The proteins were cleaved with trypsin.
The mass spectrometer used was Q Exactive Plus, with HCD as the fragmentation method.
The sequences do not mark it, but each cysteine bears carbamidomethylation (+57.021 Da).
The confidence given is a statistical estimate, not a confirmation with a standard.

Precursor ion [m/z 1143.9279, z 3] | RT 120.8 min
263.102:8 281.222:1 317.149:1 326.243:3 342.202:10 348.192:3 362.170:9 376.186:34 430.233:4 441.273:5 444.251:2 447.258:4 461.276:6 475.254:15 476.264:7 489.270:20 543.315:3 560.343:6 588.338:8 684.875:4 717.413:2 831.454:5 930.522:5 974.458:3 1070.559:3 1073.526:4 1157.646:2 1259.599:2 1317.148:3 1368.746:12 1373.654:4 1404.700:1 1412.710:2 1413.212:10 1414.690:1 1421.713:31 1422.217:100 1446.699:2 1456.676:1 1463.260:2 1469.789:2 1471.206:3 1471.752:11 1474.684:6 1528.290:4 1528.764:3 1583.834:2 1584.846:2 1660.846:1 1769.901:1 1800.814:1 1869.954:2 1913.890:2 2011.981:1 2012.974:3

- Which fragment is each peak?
  y4+ (476.26) | y6+ +QL (717.41) | y7+ +N (831.45) | y8+ +V (930.52) | y10+ +NI (1157.65) | y12+ +PN (1368.75) | y12++ (684.88) | y13+ +T (1469.79) | y14+ +N (1583.83) | y15+ +W (1769.90) | y18++ +RDV (1070.56) | y24++ (1421.71) | b2+ +FD (263.10) | b3+ +I (376.19) | b4+ +L (489.27) | b5+ +V (588.34) | b14+ (1660.85) | y24-NH3++ (1413.21) | b24-NH3++ (1412.71) | a3+ (348.19) | a4+ (461.28) | a5+ (560.34) | internal-ILV (326.24) | internal-DIL (342.20) | y24++ 13C (1422.22) | y14+ 13C (1584.85)

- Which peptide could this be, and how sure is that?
  FDILVPITEFDRDVWNTPNNIVNQLSELK (99%)